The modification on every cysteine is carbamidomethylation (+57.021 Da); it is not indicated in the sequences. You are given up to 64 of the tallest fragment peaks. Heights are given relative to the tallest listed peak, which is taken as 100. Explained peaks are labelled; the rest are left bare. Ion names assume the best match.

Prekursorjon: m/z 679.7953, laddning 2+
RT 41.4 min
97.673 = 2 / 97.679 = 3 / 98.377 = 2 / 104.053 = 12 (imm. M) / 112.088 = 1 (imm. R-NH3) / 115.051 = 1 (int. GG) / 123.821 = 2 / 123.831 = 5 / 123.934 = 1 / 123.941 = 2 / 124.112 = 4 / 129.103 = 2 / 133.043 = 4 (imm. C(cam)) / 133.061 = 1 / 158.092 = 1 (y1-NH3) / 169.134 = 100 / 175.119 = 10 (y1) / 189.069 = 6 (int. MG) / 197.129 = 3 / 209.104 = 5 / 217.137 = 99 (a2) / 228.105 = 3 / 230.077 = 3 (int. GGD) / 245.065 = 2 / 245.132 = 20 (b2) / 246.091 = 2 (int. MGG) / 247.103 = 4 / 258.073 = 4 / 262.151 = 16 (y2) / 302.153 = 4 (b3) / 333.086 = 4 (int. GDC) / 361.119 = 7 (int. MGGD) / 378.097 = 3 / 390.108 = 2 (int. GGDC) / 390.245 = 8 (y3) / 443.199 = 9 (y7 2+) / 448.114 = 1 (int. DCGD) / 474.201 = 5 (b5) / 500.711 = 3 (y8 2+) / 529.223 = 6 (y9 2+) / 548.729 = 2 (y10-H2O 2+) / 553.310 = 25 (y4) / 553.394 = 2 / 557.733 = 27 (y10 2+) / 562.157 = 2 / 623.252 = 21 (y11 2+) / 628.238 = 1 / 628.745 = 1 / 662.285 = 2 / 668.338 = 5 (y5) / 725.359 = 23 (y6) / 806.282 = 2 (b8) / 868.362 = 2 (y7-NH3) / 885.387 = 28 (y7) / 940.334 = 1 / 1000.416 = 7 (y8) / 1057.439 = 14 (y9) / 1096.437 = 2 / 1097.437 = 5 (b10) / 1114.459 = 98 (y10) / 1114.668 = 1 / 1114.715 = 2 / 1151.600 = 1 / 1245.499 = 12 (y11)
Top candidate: LMGGDCGDYKSR - 99%
Molecular formula: C54H87N17O20S2
Monoisotopic mass: 1357.5755 Da
Precursor mass error: +0.4 ppm
Intensity explained: 75%
Cleavages seen: 11 of 11
From protein: Uncharacterized protein (LtaPh_2800100, A0A640KJM6)
Position in protein: 465-476
Protein's organism: Leishmania tarentolae
Neutral mass: 1357.576 Da
Stretches of unproven order: none

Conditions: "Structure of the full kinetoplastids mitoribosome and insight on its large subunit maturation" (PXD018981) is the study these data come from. The study covers Leishmania tarentolae and Trypanosoma cruzi cruzi. Digestion: trypsin. Instrument: Q Exactive; fragmentation: HCD.